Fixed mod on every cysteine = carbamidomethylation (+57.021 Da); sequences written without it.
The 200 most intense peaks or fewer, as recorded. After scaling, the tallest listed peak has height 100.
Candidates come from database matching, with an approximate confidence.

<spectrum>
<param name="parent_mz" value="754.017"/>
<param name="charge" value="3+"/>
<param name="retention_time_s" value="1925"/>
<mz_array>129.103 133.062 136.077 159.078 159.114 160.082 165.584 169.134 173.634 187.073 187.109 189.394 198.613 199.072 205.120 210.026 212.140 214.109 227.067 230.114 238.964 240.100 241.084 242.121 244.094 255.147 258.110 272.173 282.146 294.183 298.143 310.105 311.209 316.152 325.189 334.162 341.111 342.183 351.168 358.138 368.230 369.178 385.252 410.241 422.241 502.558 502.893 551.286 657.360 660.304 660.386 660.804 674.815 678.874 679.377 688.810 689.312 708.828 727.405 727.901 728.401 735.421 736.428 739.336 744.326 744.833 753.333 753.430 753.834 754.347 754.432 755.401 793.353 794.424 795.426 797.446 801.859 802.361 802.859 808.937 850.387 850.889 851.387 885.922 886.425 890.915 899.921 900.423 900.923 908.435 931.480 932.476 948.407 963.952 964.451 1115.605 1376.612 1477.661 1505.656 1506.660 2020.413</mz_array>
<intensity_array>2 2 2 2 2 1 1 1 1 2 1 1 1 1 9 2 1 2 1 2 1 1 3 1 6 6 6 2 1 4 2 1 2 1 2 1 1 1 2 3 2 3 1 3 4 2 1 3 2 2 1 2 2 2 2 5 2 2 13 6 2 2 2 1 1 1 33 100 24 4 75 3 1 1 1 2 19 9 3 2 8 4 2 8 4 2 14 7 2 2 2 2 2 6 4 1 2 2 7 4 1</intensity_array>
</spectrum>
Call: GEAGDKSERPEGYEPPVQESV
ID confidence: probable, 90%
Molecular formula: C95H146N26O38
Share of listed intensity explained: 30%
Species: Trichoplusia ni
Measured neutral mass: 2259.029 Da
Order taken from the database: G1-E2, G4-Y13, S20-V21
Explained peaks: 205.120 -> y2; 334.162 -> y3; 187.073 -> b2; 258.110 -> b3; 1376.612 -> b13; 688.810 -> b13 2+; 1505.656 -> b14; 801.859 -> b15 2+; 850.387 -> b16 2+; 899.921 -> b17 2+; 963.952 -> b18 2+; 187.109 -> y2-H2O; 316.152 -> y3-H2O; 240.100 -> b3-H2O; 744.326 -> b14-H2O 2+; 793.353 -> b15-NH3 2+; 890.915 -> b17-H2O 2+; 159.078 -> a2; 230.114 -> a3; 1477.661 -> a14; 244.094 -> AGD internal; 294.183 -> PPV internal; 325.189 -> PVQ internal; 422.241 -> PPVQ internal; 551.286 -> PPVQE internal; 136.077 -> Imm-Y; 689.312 -> b13 2+ isotope; 744.833 -> b14-H2O 2+ isotope; 802.361 -> b15 2+ isotope; 802.859 -> b15 2+ 2nd isotope; 850.889 -> b16 2+ isotope; 851.387 -> b16 2+ 2nd isotope; 900.423 -> b17 2+ isotope; 900.923 -> b17 2+ 2nd isotope; 964.451 -> b18 2+ isotope; 1506.660 -> b14 isotope

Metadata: Sample from Trichoplusia ni. Conditions of this sample: strain: High Five cells; material: purified recombinant human UBR4/KCMF1/CALM1 complex with copurified insect proteins; extract: HisTrap affinity and size-exclusion purification. The protease used was trypsin. Note that the data were acquired on Orbitrap Exploris 480 with HCD fragmentation.